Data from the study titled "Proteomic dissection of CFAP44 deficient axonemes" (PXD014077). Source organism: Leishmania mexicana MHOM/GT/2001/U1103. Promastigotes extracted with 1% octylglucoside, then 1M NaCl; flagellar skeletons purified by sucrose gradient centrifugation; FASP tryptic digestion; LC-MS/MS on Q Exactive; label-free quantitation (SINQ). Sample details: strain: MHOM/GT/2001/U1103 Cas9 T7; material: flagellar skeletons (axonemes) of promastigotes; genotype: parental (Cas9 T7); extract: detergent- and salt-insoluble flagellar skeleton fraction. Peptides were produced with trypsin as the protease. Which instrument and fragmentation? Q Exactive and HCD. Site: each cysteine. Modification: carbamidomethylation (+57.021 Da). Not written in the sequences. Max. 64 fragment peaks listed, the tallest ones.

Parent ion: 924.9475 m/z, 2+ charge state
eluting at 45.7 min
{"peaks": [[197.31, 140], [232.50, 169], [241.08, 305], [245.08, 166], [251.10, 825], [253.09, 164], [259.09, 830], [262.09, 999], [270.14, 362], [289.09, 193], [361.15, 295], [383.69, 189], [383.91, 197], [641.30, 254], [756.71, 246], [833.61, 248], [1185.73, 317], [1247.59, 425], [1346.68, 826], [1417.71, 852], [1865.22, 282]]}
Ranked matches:
1. TCVAAVDEGYTLAHSVR, fairly high, 90%
Monoisotopic mass: 1847.8836 Da; Mass error: -1.7 ppm; Protein match: Actin-like protein (LMXM_36_3310, E9ATB0); Protein positions: 165-181; Species: Leishmania mexicana; Residues whose order the peaks leave open: T1-C2, D7-R17
Identified fragments:
1247.59: y11
1346.68: y12
1417.71: y13
262.09: b2
361.15: b3